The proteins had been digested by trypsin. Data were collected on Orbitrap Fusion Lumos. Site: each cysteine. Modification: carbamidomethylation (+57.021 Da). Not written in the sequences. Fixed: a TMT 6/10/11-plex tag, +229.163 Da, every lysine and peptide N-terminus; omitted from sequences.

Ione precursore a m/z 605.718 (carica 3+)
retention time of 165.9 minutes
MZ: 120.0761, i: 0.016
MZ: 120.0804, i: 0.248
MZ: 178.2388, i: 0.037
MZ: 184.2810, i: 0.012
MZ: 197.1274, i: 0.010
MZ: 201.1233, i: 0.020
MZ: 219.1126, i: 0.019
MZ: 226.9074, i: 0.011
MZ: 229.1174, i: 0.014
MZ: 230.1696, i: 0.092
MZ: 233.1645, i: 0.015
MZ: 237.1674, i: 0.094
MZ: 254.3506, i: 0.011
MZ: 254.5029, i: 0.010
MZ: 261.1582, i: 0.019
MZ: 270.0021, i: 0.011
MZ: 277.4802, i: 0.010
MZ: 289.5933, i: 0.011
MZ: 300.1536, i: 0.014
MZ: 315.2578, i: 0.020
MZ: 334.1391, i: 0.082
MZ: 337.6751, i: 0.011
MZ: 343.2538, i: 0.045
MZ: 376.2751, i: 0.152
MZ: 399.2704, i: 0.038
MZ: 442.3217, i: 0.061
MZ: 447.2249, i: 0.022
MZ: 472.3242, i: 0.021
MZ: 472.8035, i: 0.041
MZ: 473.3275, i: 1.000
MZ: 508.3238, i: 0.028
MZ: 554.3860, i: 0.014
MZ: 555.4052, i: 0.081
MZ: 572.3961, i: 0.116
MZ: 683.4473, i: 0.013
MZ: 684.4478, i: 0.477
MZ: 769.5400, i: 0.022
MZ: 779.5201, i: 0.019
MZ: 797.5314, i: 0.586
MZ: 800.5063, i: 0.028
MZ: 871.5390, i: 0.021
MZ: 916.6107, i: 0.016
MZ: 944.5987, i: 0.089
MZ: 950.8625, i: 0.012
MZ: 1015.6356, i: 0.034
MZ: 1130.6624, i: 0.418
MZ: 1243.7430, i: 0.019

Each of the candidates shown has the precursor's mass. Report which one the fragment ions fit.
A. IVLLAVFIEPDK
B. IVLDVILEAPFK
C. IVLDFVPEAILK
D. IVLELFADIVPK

D fits best.

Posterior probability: 99%
Fragment assignments:
m/z 120.0804: F immonium
m/z 197.1274: internal-VP
m/z 201.1233: internal-DI-CO
m/z 219.1126: internal-FA
m/z 229.1174: internal-DI
m/z 230.1696: whole tag
m/z 233.1645: internal-LF-CO
m/z 237.1674: y2^2+
m/z 261.1582: internal-LF
m/z 300.1536: internal-ADI
m/z 315.2578: a1
m/z 334.1391: internal-FAD
m/z 343.2538: b1
m/z 376.2751: y1
m/z 442.3217: b2
m/z 447.2249: internal-LFAD
m/z 473.3275: y2
m/z 554.3860: y3-H2O
m/z 555.4052: b3
m/z 572.3961: y3
m/z 684.4478: b4
m/z 769.5400: a5
m/z 779.5201: b5-H2O
m/z 797.5314: b5
m/z 800.5063: y5
m/z 871.5390: y6
m/z 916.6107: a6
m/z 944.5987: b6
m/z 1015.6356: b7
m/z 1130.6624: b8
m/z 1243.7430: b9